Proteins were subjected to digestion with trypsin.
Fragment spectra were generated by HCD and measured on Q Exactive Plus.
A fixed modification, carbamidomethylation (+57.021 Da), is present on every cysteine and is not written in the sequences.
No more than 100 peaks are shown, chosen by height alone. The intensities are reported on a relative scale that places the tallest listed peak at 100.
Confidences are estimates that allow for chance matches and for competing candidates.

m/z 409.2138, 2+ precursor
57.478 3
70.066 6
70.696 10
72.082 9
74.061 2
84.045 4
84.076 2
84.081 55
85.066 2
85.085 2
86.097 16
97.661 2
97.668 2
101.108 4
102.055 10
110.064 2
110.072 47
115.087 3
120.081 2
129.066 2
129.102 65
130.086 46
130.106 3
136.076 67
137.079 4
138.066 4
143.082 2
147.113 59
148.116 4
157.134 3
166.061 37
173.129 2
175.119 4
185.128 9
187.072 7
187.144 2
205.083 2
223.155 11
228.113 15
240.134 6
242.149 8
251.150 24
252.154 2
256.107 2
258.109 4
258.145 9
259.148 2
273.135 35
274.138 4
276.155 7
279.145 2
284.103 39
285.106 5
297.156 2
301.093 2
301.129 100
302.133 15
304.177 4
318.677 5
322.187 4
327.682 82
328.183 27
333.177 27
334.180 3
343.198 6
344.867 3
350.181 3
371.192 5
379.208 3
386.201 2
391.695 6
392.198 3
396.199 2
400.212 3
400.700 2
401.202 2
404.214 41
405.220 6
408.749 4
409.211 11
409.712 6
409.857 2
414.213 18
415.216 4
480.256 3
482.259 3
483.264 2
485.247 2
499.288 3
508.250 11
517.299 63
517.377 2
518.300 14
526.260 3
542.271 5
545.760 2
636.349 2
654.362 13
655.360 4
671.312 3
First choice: YHLAGEK - confident, 99%
Calculated monoisotopic mass: 816.4130 Da; Intensity explained: 81%; Measured neutral mass: 816.413 Da; Stretches of unproven order: none
What each peak is:
84.045  immonium E-H2O
84.081  immonium K-NH3
85.085  immonium K-NH3 isotope
86.097  immonium L/I
101.108  immonium K
102.055  immonium E
110.072  immonium H
129.066  int AG
129.102  y1-H2O
130.086  y1-NH3
130.106  y1-H2O isotope
136.076  immonium Y
137.079  immonium Y isotope
147.113  y1
148.116  y1 isotope
157.134  int LA-CO
185.128  int LA
187.072  int GE
223.155  int HL-CO
242.149  int LAG
251.150  int HL
252.154  int HL isotope
258.109  int AGE
258.145  y2-H2O
259.148  y2-H2O isotope
273.135  a2
274.138  a2 isotope
276.155  y2
301.129  b2
302.133  b2 isotope
318.677  y6-H2O++
322.187  int HLA
327.682  y6++
328.183  y6++ isotope
333.177  y3
334.180  y3 isotope
371.192  int LAGE
379.208  int HLAG
386.201  y4-H2O
396.199  b3-H2O
400.212  parent-H2O++
400.700  parent-NH3++
404.214  y4
405.220  y4 isotope
409.211  parent++
409.712  parent++ isotope
414.213  b3
415.216  b3 isotope
485.247  b4
499.288  y5-H2O
517.299  y5
518.300  y5 isotope
542.271  b5
636.349  y6-H2O
654.362  y6
655.360  y6 isotope
671.312  b6